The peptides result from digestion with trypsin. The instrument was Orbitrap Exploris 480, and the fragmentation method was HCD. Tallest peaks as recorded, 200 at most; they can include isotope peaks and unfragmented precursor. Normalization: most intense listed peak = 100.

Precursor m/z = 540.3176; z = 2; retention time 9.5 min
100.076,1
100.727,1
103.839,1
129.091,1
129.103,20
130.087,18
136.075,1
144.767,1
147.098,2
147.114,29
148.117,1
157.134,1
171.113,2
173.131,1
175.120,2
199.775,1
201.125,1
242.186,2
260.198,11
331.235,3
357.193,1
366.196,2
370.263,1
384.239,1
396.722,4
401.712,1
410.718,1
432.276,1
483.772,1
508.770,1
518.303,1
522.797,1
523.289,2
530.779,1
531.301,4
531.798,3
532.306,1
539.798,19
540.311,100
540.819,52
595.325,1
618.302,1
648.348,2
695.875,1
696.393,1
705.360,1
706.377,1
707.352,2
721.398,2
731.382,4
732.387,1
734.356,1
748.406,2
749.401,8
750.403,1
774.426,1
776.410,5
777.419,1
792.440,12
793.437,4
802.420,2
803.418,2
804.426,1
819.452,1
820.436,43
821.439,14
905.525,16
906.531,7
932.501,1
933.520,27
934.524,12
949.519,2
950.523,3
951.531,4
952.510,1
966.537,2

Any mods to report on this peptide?
Modifications to report: none.

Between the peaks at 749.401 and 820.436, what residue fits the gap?
A residue mass of 71.037, that of alanine (A), matches the observed gap of 71.035.

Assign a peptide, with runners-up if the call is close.
1. LNRYTTALK, high

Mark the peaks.
129.103 [y1-H2O] | 130.087 [y1-NH3] | 136.075 [imm(Y)] | 147.114 [y1] | 148.117 [y1 M+1] | 242.186 [y2-H2O] | 260.198 [y2] | 331.235 [y3] | 366.196 [b6-H2O^2+] | 384.239 [b3] | 401.712 [b7-H2O^2+] | 410.718 [b7^2+] | 432.276 [y4] | 483.772 [y8^2+] | 531.301 [precursor-H2O^2+] | 531.798 [precursor-H2O^2+ M+1] | 648.348 [b5] | 696.393 [y6] | 721.398 [a6] | 731.382 [b6-H2O] | 732.387 [b6-H2O M+1] | 749.401 [b6] | 750.403 [b6 M+1] | 792.440 [a7] | 793.437 [a7 M+1] | 802.420 [b7-H2O] | 803.418 [b7-NH3] | 804.426 [b7-NH3 M+1] | 820.436 [b7] | 821.439 [b7 M+1] | 905.525 [a8] | 906.531 [a8 M+1] | 933.520 [b8] | 934.524 [b8 M+1] | 949.519 [y8-NH3] | 966.537 [y8]